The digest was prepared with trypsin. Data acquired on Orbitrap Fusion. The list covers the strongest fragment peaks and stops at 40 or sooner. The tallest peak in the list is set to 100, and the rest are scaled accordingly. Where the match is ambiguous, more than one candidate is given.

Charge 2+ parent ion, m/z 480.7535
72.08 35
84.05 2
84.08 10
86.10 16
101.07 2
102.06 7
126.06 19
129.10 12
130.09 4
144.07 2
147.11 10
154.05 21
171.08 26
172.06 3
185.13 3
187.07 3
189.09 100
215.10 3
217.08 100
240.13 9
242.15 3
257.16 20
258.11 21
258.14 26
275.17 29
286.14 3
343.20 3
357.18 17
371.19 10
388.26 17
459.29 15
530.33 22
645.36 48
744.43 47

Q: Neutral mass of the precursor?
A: From (m/z − 1.00728) × 2 we get 959.492 Da.

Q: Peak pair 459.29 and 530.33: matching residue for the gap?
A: The separation is 71.04, consistent with alanine (A) at residue mass 71.04.

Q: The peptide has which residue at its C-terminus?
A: The residue is lysine (K).

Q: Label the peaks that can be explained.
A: 147.11: y1 +K | 275.17: y2 +Q | 388.26: y3 +I | 459.29: y4 +A | 530.33: y5 +A | 645.36: y6 +D | 744.43: y7 +V | 217.08: b2 +SE | 129.10: y1-H2O | 130.09: y1-NH3 | 257.16: y2-H2O | 258.14: y2-NH3 | 189.09: a2 | 185.13: int(AI) | 187.07: int(DA) | 215.10: int(VD) | 242.15: int(IQ) | 258.11: int(DAA) | 286.14: int(VDA) | 357.18: int(VDAA) | 371.19: int(DAAI) | 72.08: immonium V | 84.05: immonium E-H2O | 84.08: immonium K-NH3 | 86.10: immonium L/I | 101.07: immonium Q | 102.06: immonium E

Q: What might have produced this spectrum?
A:
1. SEVDAAIQK: 99%

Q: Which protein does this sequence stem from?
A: Glycine--tRNA ligase (CHLRE_05g233800v5, A0A2K3DRT1), residues 38 to 46.

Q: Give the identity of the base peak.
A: The signal at m/z 189.09 is annotated a2: the first 2 residues (SE), charge 1+, minus CO.

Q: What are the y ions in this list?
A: y1, y2, y3, y4, y5, y6 and y7.

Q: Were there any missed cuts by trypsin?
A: Zero missed sites.